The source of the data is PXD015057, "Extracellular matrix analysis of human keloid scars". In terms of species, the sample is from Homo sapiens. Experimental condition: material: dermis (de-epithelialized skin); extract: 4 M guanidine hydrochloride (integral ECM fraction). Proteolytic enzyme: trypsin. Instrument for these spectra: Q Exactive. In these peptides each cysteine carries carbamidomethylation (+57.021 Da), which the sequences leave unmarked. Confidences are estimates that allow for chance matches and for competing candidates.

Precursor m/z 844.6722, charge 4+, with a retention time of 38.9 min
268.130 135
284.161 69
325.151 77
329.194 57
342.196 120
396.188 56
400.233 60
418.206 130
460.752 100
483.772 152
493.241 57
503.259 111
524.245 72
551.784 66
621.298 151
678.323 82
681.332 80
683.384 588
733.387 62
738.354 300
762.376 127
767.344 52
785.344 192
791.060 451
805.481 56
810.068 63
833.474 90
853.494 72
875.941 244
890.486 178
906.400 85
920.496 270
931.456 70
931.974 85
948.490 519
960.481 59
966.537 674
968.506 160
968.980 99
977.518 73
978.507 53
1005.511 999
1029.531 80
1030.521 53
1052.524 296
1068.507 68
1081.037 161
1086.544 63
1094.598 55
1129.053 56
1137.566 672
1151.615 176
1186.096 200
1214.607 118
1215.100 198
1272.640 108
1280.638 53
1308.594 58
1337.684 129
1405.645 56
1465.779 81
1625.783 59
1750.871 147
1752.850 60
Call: DGPRGPTGPIGPP[Oxidation]GPAGQP[Oxidation]GDKGEGGAP[Oxidation]GLP[Oxidation]GIAGPR, likely, 75%; or something else, unlikely, 25%
Identified fragments: y3 = 329.194 | y4 = 400.233 | y7 = 683.384 | y7^2 = 342.196 | y9 = 853.494 | y10 = 966.537 | y10^2 = 483.772 | y12 = 1094.598 | y13 = 1151.615 | y15 = 1337.684 | y16 = 1465.779 | y16^2 = 733.387 | y19 = 1750.871 | y19^2 = 875.941 | y23^2 = 1052.524 | y24^2 = 1081.037 | y25^2 = 1137.566 | y26^2 = 1186.096 | y26^3 = 791.060 | y27^2 = 1214.607 | y27^3 = 810.068 | b7 = 681.332 | b8 = 738.354 | b9^2 = 418.206 | b10 = 948.490 | b11 = 1005.511 | b11^2 = 503.259 | b12^2 = 551.784 | b14 = 1272.640 | y25-NH3^2 = 1129.053 | b10-NH3 = 931.456 | a10 = 920.496 | a11 = 977.518 | GPP[Oxidation] internal = 268.130 | P[Oxidation]GL internal = 284.161 | GPP[Oxidation]G internal = 325.151 | P[Oxidation]GPAG internal = 396.188 | PP[Oxidation]GPAG internal = 493.241 | P[Oxidation]GPAGQ internal = 524.245 | y27^2 M+1 = 1215.100